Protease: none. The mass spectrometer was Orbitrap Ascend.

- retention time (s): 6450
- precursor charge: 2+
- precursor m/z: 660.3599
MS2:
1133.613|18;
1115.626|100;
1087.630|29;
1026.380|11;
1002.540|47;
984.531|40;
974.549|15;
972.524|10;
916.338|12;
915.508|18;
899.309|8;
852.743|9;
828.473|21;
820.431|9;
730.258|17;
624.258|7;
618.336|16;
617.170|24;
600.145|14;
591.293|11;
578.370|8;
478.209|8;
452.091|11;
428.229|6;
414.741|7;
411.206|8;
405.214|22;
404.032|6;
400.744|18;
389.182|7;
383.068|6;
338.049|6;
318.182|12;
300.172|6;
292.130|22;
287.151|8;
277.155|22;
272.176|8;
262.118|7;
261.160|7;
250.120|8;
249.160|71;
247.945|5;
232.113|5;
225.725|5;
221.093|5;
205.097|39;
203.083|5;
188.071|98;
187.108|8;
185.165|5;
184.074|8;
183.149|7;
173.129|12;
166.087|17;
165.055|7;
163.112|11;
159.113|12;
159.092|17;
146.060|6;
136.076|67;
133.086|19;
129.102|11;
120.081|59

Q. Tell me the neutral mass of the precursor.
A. Computed: 1318.705 Da. Method: (m/z − 1.00728) × 2.

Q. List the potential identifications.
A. SVFRQPLSSLW, probability 99%

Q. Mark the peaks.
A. 1115.626 b10 | 120.081 imm(F) | 1002.540 b9 | 984.531 b9-18 | 205.097 y1 | 1087.630 a10 | 405.214 y3 | 828.473 b7 | 1133.613 y9 | 915.508 b8 | 159.092 imm(W) | 618.336 b5 | 974.549 a9 | 318.182 y2 | 159.113 a2 | 187.108 b2 | 414.741 b7^2 | 300.172 y2-18

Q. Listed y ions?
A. y1, y2, y3 and y9.